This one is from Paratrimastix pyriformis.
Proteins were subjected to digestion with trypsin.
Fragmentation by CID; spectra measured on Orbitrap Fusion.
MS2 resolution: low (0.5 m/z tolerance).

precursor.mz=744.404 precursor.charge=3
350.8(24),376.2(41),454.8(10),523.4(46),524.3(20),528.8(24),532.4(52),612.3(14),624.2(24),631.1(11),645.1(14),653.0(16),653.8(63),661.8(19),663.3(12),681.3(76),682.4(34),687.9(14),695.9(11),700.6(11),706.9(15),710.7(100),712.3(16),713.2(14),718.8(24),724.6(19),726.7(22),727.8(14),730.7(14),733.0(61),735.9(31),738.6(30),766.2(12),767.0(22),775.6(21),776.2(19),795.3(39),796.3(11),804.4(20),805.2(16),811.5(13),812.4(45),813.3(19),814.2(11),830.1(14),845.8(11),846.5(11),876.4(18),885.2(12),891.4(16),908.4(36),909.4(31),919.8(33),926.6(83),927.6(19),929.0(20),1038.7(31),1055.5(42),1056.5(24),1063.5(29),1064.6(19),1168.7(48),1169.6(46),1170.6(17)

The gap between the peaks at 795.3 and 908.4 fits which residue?
Spacing 113.1 -> leucine or isoleucine (L/I), residue mass 113.1.

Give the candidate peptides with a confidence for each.
[TMT6plex]-TTAYELFLHNMGTFK[TMT6plex] - 0.99

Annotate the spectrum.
{"710.7": "b10++", "926.6": "y6", "681.3": "y4", "653.8": "b9++", "532.4": "y7++", "1168.7": "b8", "523.4": "y2", "812.4": "y5", "1055.5": "b7", "376.2": "y1", "795.3": "b5", "908.4": "b6", "682.4": "y4 M+1", "738.6": "p-H2O+++", "1063.5": "y7", "718.8": "y10++", "528.8": "b7++", "1056.5": "b7 M+1", "624.2": "y3", "767.0": "b11-H2O++", "524.3": "y2 M+1", "804.4": "b12++", "1064.6": "y7 M+1", "927.6": "y6 M+1", "813.3": "y5 M+1", "891.4": "y13-H2O++ or b6-NH3", "663.3": "y4-H2O", "796.3": "b5 M+1"}

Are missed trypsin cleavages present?
No site was missed.

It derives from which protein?
Eukaryotic translation initiation factor 4E type (PAPYR_12485, A0ABQ8U1T4), residues 26 to 40.

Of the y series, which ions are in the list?
y1, y2, y3, y4, y5, y6, y7 and y10.